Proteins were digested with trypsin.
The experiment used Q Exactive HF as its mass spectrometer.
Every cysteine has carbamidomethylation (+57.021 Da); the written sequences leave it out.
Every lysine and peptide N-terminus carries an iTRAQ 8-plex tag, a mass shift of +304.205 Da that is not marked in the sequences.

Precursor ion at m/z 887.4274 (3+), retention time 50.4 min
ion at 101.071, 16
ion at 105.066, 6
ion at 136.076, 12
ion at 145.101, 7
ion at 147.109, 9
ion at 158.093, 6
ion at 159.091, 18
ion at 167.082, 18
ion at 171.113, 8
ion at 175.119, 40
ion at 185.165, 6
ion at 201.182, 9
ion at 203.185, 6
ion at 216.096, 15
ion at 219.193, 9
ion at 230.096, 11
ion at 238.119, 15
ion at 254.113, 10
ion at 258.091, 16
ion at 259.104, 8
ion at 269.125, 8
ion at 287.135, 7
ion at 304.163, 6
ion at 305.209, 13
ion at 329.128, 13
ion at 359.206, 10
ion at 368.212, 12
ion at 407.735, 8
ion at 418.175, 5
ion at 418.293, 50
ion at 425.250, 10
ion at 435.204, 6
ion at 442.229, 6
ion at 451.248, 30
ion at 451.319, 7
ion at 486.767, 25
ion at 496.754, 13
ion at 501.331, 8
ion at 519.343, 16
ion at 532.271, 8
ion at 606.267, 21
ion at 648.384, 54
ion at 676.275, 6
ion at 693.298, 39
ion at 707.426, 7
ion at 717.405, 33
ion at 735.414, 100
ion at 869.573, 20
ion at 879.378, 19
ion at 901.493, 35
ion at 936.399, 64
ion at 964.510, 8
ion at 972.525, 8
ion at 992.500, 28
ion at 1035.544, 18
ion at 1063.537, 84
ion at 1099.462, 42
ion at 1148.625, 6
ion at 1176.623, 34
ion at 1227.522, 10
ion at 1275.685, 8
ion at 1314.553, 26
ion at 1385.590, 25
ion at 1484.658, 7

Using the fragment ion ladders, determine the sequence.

For precursor m/z 887.4274 and charge 3+: neutral mass 2659.260 Da.

The y series is read from the C-terminus and starts from water plus a proton (19.018):
y1 175.119: +156.101 = R
y2 304.163: +129.044 = E
y3 435.204: +131.041 = M
y5 606.267: +171.063 = a gap, perhaps G + N
y6 693.298: +87.031 = S
y7 879.378: +186.080 = W
y8 936.399: +57.021 = G
y9 1099.462: +163.063 = Y
y10 1227.522: +128.060 = Q
y11 1314.553: +87.031 = S
y12 1385.590: +71.037 = A
y13 1484.658: +99.068 = V
How far from the last y ion to MH+? 1175.61 = an unresolved gap

b ions read from the N-terminal end; the starting point is a proton (1.007):
b1 418.293: +417.286 = L/I with the terminal +304.21
b2 519.343: +101.050 = T
b3 648.384: +129.041 = E
b4 735.414: +87.030 = S
b6 992.500: +257.086 = a gap, perhaps C(+57.02) + P, or E + Q
b7 1063.537: +71.037 = A
b8 1176.623: +113.086 = L/I
b9 1275.685: +99.062 = V

Partial sequence: LTES<gap 257.086>ALVASQYGWS<gap 171.063>MER. Each L may be isoleucine.

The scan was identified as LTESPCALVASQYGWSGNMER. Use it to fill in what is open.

Gap 257.086 -> PC(+57.02) (257.083)
Gap 171.063 -> GN (171.064)
The peptide's calculated mass is 2659.268 Da.

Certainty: confident, 99%
Peak identities: 735.414 is b4, 1063.537 is b7, 936.399 is y8, 648.384 is b3, 418.293 is b1, 1099.462 is y9, 175.119 is y1, 693.298 is y6, 1176.623 is b8, 717.405 is b4-H2O, 992.500 is b6, 1314.553 is y11, 1385.590 is y12, 606.267 is y5, 879.378 is y7, 159.091 is imm W, 1035.544 is a7, 258.091 is int. PC, 101.071 is imm Q, 519.343 is b2, 216.096 is int. SQ, 329.128 is int. PCA, 136.076 is imm Y, 230.096 is int. PC-CO, 1227.522 is y10, 171.113 is int. VA, 964.510 is a6, 1275.685 is b9, 259.104 is int. SGN, 501.331 is b2-H2O, 1484.658 is y13, 287.135 is y2-NH3, 707.426 is a4, 435.204 is y3, 158.093 is y1-NH3, 676.275 is y6-NH3, 304.163 is y2, 1148.625 is a8, 418.175 is y3-NH3